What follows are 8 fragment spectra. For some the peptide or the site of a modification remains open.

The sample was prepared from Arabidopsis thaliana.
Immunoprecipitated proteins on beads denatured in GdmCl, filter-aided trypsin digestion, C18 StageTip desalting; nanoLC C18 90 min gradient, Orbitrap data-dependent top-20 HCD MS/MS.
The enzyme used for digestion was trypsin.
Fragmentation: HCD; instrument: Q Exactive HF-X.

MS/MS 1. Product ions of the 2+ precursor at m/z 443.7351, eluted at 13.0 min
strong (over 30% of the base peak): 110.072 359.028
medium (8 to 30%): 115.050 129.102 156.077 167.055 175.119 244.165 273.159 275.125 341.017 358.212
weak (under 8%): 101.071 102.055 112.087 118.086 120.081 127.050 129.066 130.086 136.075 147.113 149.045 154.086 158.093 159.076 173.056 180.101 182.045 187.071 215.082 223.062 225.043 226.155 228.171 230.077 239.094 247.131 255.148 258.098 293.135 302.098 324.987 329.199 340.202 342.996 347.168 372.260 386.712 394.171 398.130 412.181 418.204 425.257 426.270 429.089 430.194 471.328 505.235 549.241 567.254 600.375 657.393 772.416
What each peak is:
y1-H2O: 129.102
y2: 244.165
b2: 115.050
y6: 657.393
y4: 471.328
y1: 147.113
b3: 230.077
y3: 372.260
y2-H2O: 226.155
imm E: 102.055
y6++: 329.199
y1-NH3: 130.086
y7: 772.416
y7++: 386.712
y5: 600.375
b5-H2O: 398.130
Leading candidate: GGDGEVKPK - 0.90
Error: +0.1 ppm; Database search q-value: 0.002; Residues the ladder does not order: none

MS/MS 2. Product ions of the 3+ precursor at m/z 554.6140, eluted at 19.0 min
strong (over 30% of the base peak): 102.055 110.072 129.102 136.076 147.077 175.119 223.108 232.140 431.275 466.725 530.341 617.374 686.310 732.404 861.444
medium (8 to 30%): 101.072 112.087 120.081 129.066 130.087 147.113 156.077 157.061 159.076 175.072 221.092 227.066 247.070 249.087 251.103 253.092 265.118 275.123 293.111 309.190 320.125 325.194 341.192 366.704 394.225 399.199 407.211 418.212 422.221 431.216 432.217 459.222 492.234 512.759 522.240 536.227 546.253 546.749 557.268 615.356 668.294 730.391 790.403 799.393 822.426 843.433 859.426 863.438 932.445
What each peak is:
imm H: 110.072
y1-H2O: 129.102
imm E: 102.055
y6: 686.310
y5: 557.268
b2: 129.066
b9: 863.438
y6-H2O: 668.294
y3: 399.199
y1: 147.113
y7: 799.393
a2: 101.072
y1-NH3: 130.087
Leading candidate: AGHKPSVDAIESAHDK - 0.90
Error: +2.0 ppm; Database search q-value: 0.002; Residues the ladder does not order: A1-G2, H3-A9, S12-A13, H14-D15

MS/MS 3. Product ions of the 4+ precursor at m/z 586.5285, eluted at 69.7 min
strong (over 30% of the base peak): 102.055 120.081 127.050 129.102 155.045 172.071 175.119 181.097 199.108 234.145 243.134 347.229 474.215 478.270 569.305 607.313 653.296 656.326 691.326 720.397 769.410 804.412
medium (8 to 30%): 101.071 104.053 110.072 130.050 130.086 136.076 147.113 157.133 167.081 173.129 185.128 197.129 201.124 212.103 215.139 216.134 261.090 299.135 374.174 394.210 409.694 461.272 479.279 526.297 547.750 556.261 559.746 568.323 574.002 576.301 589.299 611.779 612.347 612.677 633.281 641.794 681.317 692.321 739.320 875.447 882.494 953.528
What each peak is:
y2: 234.145
y5: 607.313
imm E: 102.055
y1-H2O: 129.102
y6: 720.397
y4: 478.270
b2: 172.071
b2-NH3: 155.045
y3: 347.229
y1: 147.113
internal IEM: 374.174
imm H: 110.072
y2-H2O: 216.134
imm Q: 101.071
b12++: 633.281
y1-NH3: 130.086
imm M: 104.053
b14-NH3++: 739.320
Leading candidate: GNPMSEQGVHEVQTEIEMLSK - 0.75

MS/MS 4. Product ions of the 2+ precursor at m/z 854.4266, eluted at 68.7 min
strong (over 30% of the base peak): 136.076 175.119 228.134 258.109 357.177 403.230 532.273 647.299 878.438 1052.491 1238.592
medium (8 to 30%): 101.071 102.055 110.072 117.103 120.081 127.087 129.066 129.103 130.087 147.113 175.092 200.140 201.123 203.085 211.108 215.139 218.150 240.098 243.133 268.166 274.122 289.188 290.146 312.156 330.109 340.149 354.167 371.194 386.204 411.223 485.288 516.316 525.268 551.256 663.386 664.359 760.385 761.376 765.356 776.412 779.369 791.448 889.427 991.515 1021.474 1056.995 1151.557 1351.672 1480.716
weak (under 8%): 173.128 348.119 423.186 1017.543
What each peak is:
b2: 228.134
y4: 532.273
b3: 357.177
y1: 175.119
y8: 1052.491
y5: 647.299
y3: 403.230
y10: 1238.592
internal QE: 258.109
imm Y: 136.076
b2-NH3: 211.108
y6: 760.385
y9: 1151.557
y7: 889.427
imm E: 102.055
internal EL: 243.133
internal QEL: 371.194
internal EL-CO: 215.139
y11: 1351.672
y12: 1480.716
internal LS: 201.123
internal QE-H2O: 240.098
y2: 290.146
a2: 200.140
imm Q: 101.071
b3-NH3: 340.149
y3-NH3: 386.204
internal LS-CO: 173.128
Leading candidate: VQELSVYEIN(deam)ELDR - 0.99
Error: +1.4 ppm; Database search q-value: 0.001; Residues the ladder does not order: V1-Q2

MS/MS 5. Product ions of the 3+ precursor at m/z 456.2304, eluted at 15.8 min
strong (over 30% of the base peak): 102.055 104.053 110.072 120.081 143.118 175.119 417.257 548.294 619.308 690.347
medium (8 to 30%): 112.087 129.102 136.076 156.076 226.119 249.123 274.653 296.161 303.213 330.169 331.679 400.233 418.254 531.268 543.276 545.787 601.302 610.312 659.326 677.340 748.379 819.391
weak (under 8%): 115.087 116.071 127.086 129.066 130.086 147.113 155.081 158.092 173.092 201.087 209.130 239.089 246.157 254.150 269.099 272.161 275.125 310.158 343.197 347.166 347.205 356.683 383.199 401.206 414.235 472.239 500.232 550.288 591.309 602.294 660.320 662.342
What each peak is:
imm F: 120.081
y1: 175.119
y4: 548.294
y3: 417.257
imm E: 102.055
imm M: 104.053
b5: 619.308
b6: 690.347
y5: 677.340
y2: 303.213
b7: 819.391
b5-H2O: 601.302
y5-H2O++: 330.169
y9++: 545.787
y4++: 274.653
y3-NH3: 400.233
a2: 249.123
y10++: 610.312
y6: 748.379
y5-H2O: 659.326
imm R-NH3: 112.087
y4-NH3: 531.268
internal EK(me)-H2O: 254.150
y3++: 209.130
y1-NH3: 158.092
y5-NH3: 660.320
internal K(me)EA: 343.197
internal EK(me)EA: 472.239
y7-H2O++: 401.206
internal K(me)EAA: 414.235
internal EA-CO: 173.092
internal EA: 201.087
internal EK(me): 272.161
b5++: 310.158
Leading candidate: FEK(me)EAAEMNKR - 0.65; alternatively FEKE(me)AAEMNKR - 0.20
Too few site-determining ions to place the modification firmly.

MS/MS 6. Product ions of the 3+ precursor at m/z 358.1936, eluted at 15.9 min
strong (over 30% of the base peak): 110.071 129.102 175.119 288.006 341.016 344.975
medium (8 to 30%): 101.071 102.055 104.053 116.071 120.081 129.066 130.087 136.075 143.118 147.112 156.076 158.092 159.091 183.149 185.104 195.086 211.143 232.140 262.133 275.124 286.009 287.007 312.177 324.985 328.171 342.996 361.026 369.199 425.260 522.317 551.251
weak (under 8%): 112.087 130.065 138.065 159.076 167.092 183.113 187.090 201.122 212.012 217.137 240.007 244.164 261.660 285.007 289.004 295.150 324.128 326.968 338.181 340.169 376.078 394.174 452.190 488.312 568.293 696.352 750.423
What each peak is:
imm H: 110.071
y1: 175.119
y2: 312.177
y4: 522.317
a2: 101.071
y3: 425.260
a3: 158.092
b6: 551.251
imm E: 102.055
b2: 129.066
imm R-NH3: 112.087
y4++: 261.660
internal GHE: 324.128
b5: 452.190
y6: 750.423
y2-NH3: 295.150
Leading candidate: GAGHEVPLHR - 0.99
Error: +1.5 ppm; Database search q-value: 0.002; Residues the ladder does not order: G1-A2, G3-H4

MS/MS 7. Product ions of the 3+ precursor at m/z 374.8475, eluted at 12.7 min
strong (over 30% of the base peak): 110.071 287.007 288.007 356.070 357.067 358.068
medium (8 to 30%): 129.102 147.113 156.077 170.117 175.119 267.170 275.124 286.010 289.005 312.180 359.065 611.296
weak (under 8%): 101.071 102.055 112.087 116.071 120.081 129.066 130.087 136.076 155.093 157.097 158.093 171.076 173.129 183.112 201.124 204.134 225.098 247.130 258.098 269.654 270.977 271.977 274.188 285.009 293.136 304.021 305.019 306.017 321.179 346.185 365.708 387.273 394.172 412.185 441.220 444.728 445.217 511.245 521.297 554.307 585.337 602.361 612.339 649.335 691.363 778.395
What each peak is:
imm H: 110.071
y1: 175.119
y2: 312.180
y4: 554.307
y3: 441.220
y7-NH3++: 445.217
imm R-NH3: 112.087
imm Q: 101.071
y8++: 511.245
y5++: 346.185
y5: 691.363
y1-NH3: 158.093
y6: 778.395
y7-H2O++: 444.728
imm E: 102.055
Leading candidate: TDQSHIEHR - 0.95
Error: -0.6 ppm; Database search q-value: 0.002; Residues the ladder does not order: D2-Q3

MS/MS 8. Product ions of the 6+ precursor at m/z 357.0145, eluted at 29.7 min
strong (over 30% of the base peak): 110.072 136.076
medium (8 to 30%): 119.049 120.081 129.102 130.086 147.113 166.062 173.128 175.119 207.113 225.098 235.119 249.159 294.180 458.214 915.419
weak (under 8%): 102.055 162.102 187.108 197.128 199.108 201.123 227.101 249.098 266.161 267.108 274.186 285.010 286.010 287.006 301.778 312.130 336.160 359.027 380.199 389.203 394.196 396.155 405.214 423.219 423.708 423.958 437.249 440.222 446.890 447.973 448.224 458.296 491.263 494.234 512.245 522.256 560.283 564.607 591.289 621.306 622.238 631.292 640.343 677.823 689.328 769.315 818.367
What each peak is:
imm Y: 136.076
imm H: 110.072
y1-H2O: 129.102
internal PH: 235.119
internal SL-CO: 173.128
y7: 915.419
y2: 294.180
y1: 147.113
y7++: 458.214
a2: 207.113
y1-NH3: 130.086
internal HS: 225.098
imm F: 120.081
imm E: 102.055
internal EH: 267.108
internal HK: 266.161
internal PE: 227.101
y3-H2O: 405.214
y4: 560.283
y9+++: 394.196
y5: 689.328
y6: 818.367
y14+++: 564.607
y3: 423.219
internal PEEHEF: 769.315
internal PE-CO: 199.108
internal SSHK: 440.222
internal SL: 201.123
y8++: 522.256
internal EH-H2O: 249.098
y11++: 677.823
y5-H2O++: 336.160
internal SSH: 312.130
Leading candidate: AYIPHSLSSHKPEEHEFK isolated at M+1 - 0.99
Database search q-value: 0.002; Residues the ladder does not order: A1-P4, H5-L7